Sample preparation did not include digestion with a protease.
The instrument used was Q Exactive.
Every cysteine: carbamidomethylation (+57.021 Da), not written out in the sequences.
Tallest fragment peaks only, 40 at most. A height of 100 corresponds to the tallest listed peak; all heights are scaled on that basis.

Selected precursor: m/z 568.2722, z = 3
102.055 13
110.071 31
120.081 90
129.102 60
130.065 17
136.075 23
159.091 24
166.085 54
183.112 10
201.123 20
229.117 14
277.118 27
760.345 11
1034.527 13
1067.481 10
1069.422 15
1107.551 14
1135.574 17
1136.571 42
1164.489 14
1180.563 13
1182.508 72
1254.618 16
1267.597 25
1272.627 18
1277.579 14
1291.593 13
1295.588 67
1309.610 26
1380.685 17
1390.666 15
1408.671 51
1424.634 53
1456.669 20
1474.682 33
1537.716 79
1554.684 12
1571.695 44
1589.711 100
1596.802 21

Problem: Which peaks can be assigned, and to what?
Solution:
166.085 → y1 +F
1034.527 → y8
1135.574 → y9 +T
1272.627 → y10 +H
1474.682 → y12 +SD
1589.711 → y13 +D
229.117 → b2 +ID
1182.508 → b10
1295.588 → b11 +I
1408.671 → b12 +L
1537.716 → b13 +E
277.118 → y2-H2O
1254.618 → y10-H2O
1456.669 → y12-H2O
1571.695 → y13-H2O
1164.489 → b10-H2O
1277.579 → b11-H2O
1390.666 → b12-H2O
201.123 → a2
1267.597 → a11
1380.685 → a12
102.055 → imm. E
110.071 → imm. H
120.081 → imm. F

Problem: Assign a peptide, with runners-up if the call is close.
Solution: IDSDHTDNQRILEF
Chance of being right: 0.99